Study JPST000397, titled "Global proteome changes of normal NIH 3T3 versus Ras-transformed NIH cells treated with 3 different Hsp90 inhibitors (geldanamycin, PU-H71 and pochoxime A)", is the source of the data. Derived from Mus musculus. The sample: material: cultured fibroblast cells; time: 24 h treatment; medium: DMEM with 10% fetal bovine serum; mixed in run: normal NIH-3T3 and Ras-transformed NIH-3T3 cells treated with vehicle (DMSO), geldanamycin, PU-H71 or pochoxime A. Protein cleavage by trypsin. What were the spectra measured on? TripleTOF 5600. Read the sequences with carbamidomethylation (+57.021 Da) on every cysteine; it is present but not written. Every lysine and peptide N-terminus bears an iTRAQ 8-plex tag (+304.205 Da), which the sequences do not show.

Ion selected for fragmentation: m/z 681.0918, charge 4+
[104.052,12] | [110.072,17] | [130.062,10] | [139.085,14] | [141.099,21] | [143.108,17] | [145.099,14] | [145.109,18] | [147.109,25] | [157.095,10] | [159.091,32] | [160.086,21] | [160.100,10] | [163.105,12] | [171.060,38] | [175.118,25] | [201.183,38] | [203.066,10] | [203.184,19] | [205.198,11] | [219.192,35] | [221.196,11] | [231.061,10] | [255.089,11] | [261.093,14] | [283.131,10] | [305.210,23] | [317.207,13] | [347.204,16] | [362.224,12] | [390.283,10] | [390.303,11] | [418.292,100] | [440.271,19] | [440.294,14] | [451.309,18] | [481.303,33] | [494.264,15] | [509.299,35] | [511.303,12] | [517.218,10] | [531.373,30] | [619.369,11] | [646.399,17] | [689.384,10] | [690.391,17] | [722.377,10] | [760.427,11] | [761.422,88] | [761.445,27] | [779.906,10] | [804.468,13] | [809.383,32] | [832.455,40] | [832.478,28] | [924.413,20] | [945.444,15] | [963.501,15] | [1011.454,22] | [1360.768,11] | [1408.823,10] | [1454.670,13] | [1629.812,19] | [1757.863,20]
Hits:
* LLDDAMEADKSDEWFATR 99%
Modified residues: only the fixed ones
Precursor error: -7.2 ppm
Share of listed intensity explained: 39%
Taxon: Mus musculus
Precursor neutral mass: 2720.338 Da
Fragment assignments: 175.118 -> y1+, 347.204 -> y3+, 494.264 -> y4+, 809.383 -> y6+, 924.413 -> y7+, 1011.454 -> y8+, 722.377 -> y9++, 779.906 -> y10++, 1629.812 -> y11+, 945.444 -> y13++, 418.292 -> b1+, 531.373 -> b2+, 646.399 -> b3+, 761.445 -> b4+, 832.478 -> b5+, 963.501 -> b6+, 390.303 -> a1+, 804.468 -> a5+, 619.369 -> internal ADK, 104.052 -> imm(M), 159.091 -> imm(W), 305.210 -> cleaved tag